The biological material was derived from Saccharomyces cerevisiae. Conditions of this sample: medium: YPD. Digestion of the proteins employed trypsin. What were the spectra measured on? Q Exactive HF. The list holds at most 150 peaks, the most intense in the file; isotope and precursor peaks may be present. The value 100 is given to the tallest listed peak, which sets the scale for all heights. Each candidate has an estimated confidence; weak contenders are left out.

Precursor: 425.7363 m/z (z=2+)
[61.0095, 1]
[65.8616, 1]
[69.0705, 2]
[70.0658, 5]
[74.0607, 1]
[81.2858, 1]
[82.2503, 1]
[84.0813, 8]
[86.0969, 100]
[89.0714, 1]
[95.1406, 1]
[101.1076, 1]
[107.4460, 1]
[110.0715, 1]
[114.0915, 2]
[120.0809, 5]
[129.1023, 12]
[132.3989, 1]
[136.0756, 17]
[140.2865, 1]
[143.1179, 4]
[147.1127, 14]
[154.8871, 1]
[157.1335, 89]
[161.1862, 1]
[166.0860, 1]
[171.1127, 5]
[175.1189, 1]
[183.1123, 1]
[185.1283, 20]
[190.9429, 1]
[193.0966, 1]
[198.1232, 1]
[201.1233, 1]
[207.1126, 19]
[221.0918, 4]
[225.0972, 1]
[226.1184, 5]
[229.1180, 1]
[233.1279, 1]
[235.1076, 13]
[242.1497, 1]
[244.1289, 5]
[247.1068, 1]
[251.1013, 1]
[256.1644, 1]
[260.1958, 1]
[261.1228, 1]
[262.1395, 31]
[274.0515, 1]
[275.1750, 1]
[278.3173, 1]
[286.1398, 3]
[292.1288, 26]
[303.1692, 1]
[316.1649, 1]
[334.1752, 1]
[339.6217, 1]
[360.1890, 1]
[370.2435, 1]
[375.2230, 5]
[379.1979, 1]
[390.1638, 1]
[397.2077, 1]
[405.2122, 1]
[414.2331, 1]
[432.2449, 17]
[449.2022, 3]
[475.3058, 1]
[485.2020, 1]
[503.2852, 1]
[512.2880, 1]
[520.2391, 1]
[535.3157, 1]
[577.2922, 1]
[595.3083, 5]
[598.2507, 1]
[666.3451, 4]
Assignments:
* 147.1127 = y1 +K
* 262.1395 = y2 +D
* 375.2230 = y3 +L
* 503.2852 = y4 +Q
* 666.3451 = y5 +Y
* 185.1283 = b2 +LA
* 129.1023 = y1-H2O
* 244.1289 = y2-H2O
* 360.1890 = y6-H2O^2
* 157.1335 = a2
* 201.1233 = internal LD-CO
* 207.1126 = internal AY-CO
* 229.1180 = internal LD
* 235.1076 = internal AY
* 242.1497 = internal QL
* 292.1288 = internal YQ
* 405.2122 = internal YQL
* 520.2391 = internal YQLD
* 84.0813 = immonium K-NH3
* 86.0969 = immonium L/I
* 101.1076 = immonium K
* 136.0756 = immonium Y
Best match: LAYQLDK
ID confidence: 95%
Modifications: none | Elemental formula: C39H63N9O12 | Theoretical neutral mass: 849.4596 Da | Bonds covered: 5 of 6 | Observed mass: 849.458 Da